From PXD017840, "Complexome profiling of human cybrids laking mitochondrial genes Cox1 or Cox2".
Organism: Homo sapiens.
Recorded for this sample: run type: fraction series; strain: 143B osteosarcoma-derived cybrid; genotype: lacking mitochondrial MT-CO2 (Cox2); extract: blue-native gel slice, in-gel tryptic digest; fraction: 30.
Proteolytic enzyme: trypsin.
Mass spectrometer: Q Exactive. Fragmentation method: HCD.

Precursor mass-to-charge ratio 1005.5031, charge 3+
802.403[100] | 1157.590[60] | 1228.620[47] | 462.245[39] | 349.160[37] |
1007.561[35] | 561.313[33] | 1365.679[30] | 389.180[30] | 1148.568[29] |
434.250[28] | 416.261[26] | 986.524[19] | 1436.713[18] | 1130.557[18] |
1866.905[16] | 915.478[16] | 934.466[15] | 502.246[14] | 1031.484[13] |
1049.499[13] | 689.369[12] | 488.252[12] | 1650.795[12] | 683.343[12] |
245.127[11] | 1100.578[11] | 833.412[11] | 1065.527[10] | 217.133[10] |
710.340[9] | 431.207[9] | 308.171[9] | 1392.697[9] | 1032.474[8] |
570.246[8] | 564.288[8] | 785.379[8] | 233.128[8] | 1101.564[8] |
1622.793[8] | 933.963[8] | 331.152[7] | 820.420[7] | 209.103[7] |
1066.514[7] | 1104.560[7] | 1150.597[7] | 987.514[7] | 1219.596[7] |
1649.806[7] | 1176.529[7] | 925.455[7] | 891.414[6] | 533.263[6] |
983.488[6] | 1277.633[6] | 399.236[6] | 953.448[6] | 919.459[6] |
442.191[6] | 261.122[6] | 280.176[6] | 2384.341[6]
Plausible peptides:
1) [+57.0215]-GPHLVQSDGTVPFWAHAGNAIPSSDQIR (50%)
2) GPH[+57.0215]LVQSDGTVPFWAHAGNAIPSSDQIR (20%)
These differ only in where the modification sits.
Measured neutral mass: 3013.487 Da
Matched peaks, taking the likeliest candidate: 416.261: y3; 802.403: y7; 915.478: y8; 986.524: y9; 1100.578: y10; 1157.590: y11; 1228.620: y12; 1365.679: y13; 683.343: y13++; 1436.713: y14; 1622.793: y15; 1866.905: y17; 933.963: y17++; 983.488: y18++; 349.160: b3; 462.245: b4; 561.313: b5; 689.369: b6; 1049.499: b10; 1148.568: b11; 1392.697: b13; 1649.806: b15; 399.236: y3-NH3; 785.379: y7-NH3; 710.340: y14-NH3++; 925.455: y17-NH3++; 331.152: b3-H2O; 1031.484: b10-H2O; 1032.474: b10-NH3; 1130.557: b11-H2O; 434.250: a4; 209.103: internal-AH; 217.133: internal-PF-CO; 245.127: internal-PF; 431.207: internal-PFW; 502.246: internal-PFWA; 934.466: y17++ isotope; 1650.795: b15 isotope